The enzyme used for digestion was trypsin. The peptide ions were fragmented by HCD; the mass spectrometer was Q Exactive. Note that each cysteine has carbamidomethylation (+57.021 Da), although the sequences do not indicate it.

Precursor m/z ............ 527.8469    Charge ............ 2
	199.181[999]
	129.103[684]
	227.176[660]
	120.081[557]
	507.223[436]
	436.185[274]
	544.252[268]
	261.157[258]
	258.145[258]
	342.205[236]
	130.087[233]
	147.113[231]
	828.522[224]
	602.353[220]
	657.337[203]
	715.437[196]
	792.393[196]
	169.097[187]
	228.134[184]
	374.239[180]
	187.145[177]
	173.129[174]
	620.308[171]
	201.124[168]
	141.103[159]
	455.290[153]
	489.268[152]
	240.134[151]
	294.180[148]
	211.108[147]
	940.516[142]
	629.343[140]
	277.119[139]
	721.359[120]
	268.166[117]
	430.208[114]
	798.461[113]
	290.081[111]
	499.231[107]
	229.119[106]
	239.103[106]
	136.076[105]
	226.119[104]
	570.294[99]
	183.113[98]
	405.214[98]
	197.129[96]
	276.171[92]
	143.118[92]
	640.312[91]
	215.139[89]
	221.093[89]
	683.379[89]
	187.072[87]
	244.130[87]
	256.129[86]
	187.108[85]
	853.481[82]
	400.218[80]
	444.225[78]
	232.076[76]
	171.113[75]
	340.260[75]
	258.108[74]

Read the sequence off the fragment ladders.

A neutral mass of 1053.679 Da follows from the precursor at m/z 527.8469 with charge 2+.

Take water plus a proton (19.018) as the start and read the y series from the C-terminus:
y1 147.113: +128.095 = K
y2 261.157: +114.044 = N
y3 374.239: +113.082 = L/I
y4 489.268: +115.029 = D
y5 602.353: +113.085 = L/I
y6 715.437: +113.084 = L/I
y7 828.522: +113.085 = L/I
Spacing between the final y ion and MH+: 226.16 = tentatively L/I + L/I

Series: b; read from: N-terminus; start: a proton (1.007):
b2 227.176: +226.169 = tentatively L/I + L/I
b3 340.260: +113.084 = L/I

Reading, N- to C-terminus: <gap 226.169>LLLDLNK (unresolved stretches are given as masses). L is written for L/I.

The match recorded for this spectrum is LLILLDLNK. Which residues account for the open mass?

226.169: LL, 226.168 by calculation
Its calculated mass is 1053.680 Da, and the precursor gives 1053.679.

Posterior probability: 99%
Fragment annotation:
ion	m/z
y1	147.11
y2	261.16
y3	374.24
y4	489.27
y5	602.35
y6	715.44
y7	828.52
b2	227.18
b3	340.26
y1-H2O	129.10
y1-NH3	130.09
y2-NH3	244.13
a2	199.18
int LLD	342.21
int ILLD	455.29